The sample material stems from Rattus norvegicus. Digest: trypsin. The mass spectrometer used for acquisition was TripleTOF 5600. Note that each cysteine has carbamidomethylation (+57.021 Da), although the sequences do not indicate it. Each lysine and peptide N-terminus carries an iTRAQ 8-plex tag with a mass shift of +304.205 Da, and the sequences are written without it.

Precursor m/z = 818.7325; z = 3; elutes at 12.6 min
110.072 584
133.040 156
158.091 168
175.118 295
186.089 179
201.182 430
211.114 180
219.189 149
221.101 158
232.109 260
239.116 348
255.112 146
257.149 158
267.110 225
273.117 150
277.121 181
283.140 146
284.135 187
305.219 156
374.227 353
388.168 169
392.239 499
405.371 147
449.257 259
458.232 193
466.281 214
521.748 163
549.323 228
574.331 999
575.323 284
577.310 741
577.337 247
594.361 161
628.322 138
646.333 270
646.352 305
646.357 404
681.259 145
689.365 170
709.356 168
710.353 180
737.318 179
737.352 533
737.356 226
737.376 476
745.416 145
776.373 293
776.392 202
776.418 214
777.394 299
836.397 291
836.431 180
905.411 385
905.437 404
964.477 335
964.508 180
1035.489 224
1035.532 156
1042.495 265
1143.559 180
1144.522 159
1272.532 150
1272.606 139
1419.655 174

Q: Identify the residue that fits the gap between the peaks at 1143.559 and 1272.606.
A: The peaks are 129.047 apart, matching glutamate (E) with residue mass 129.043.

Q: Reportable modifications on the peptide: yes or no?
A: No, none.

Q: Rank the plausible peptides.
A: SGQCVQAFETHESDVNSVR - firm, 99%

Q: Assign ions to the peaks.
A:
110.072: imm(H)
158.091: y1-17
175.118: y1
388.168: internal QCV
392.239: b1
449.257: b2
458.232: y4-17
521.748: y9^2
549.323: a3
574.331: y5
689.365: y6
737.356: b4
776.392: y7
836.431: b5
905.437: y8
964.477: b6
1035.532: b7
1042.495: y9
1143.559: y10
1272.606: y11
1419.655: y12

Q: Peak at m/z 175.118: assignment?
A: mz=175.118; ion=y1; description=the last residue (R), charge 1+

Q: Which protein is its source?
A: Guanine nucleotide-binding protein subunit beta-5 (Gnb5, P62882), residues 228 to 246.